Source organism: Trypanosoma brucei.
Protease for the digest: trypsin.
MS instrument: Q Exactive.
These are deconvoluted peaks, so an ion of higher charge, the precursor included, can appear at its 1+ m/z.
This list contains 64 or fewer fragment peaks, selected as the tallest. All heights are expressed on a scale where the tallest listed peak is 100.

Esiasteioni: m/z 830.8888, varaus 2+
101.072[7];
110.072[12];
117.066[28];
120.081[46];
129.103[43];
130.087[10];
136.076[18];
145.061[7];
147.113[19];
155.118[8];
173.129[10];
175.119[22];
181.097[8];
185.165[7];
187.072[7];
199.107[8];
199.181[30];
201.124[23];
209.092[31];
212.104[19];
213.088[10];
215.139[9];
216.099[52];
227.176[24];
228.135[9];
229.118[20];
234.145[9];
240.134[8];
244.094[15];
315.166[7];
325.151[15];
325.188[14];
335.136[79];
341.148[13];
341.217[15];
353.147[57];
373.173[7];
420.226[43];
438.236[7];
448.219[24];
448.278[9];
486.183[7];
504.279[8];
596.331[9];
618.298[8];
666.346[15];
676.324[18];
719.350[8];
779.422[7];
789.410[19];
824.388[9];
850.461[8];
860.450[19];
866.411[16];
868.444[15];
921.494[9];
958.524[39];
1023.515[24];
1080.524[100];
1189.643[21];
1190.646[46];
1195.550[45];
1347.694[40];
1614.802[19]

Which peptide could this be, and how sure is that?
(-17.03)-QPGSIDPDASDFTLSK - very high, 99%

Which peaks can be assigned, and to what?
| m/z | ion |
|---|---|
| 101.072 | immonium Q |
| 120.081 | immonium F |
| 129.103 | y1-H2O |
| 130.087 | y1-NH3 |
| 147.113 | y1 |
| 181.097 | a2 |
| 209.092 | b2 |
| 234.145 | y2 |
| 325.151 | a4 |
| 335.136 | b4-H2O |
| 353.147 | b4 |
| 373.173 | internal-GSID |
| 448.219 | b5-H2O |
| 448.278 | y4 |
| 486.183 | internal-PDASD |
| 868.444 | y8 |
| 1080.524 | y10 |
| 1195.550 | y11 |

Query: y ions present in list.
y1, y2, y4, y8, y10 and y11.

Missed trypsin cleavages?
None present.

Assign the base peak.
That peak, m/z 1080.524, is y10: the last 10 residues (PDASDFTLSK), charge 1+.